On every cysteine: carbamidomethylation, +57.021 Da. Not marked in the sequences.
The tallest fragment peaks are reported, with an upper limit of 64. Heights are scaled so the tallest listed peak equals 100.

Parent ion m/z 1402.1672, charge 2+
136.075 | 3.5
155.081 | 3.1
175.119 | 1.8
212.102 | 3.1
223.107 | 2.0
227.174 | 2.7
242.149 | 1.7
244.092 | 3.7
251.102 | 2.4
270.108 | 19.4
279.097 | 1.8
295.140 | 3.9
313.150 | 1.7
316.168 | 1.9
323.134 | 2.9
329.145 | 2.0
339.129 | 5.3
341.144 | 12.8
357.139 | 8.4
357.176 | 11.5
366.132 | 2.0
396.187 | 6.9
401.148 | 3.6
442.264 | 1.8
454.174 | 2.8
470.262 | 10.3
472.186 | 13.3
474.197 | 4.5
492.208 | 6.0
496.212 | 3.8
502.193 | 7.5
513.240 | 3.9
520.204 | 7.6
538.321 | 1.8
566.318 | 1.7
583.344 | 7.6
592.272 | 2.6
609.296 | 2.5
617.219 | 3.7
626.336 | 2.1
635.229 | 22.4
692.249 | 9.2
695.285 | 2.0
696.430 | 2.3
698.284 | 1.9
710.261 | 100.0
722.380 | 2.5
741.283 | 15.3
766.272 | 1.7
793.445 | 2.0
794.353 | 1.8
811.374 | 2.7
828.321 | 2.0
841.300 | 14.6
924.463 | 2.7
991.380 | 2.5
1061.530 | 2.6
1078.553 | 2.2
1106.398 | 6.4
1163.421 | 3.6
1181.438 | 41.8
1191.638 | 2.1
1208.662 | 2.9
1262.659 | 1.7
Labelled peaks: 710.261 y7 | 841.300 y8 | 1181.438 y12 | 357.176 b3 | 470.262 b4 | 583.344 b5 | 696.430 b6 | 1208.662 b11 | 692.249 y7-H2O | 1163.421 y12-H2O | 566.318 b5-NH3 | 793.445 b7-NH3 | 1078.553 b10-NH3 | 1191.638 b11-NH3 | 442.264 a4 | 155.081 internal PG | 212.102 internal PGG | 223.107 internal SY-CO | 227.174 internal IL | 242.149 internal QI | 244.092 internal DQ | 251.102 internal SY | 270.108 internal PGD | 279.097 internal YD | 316.168 internal IAM | 341.144 internal PGGE | 357.139 internal PGDS | 366.132 internal DSY | 401.148 internal MPGD | 472.186 internal PGGEM | 520.204 internal PGDSY | 635.229 internal PGDSYD | 136.075 imm. Y
Interpretation: LDQILLNGNNIAMLVPGGEMPGDSYDG
Reliability: good
PTMs: none | Elemental formula: C120H191N31O42S2 | Calculated mass: 2802.3204 Da | Error: -0.2 ppm | Matched intensity: 75% | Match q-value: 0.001 | Protein: U6 snRNA-associated Sm-like protein LSm5 (LOC118264630, A0A2H1VCZ6) | Stretches of unproven order: L1-Q3, N7-I11, A12-V15, P16-E19, P21-G27

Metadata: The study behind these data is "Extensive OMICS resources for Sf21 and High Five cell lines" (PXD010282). Organisms in this study: Spodoptera frugiperda and Trichoplusia ni. Conditions of this sample: strain: Sf21; material: cells; extract: tryptic peptides, high pH reversed-phase prefractionated; method: MaxQuant Andromeda peak list, HCD FTMS. Proteolysis was carried out with trypsin. Note that fragments of known charge are reported as if singly charged.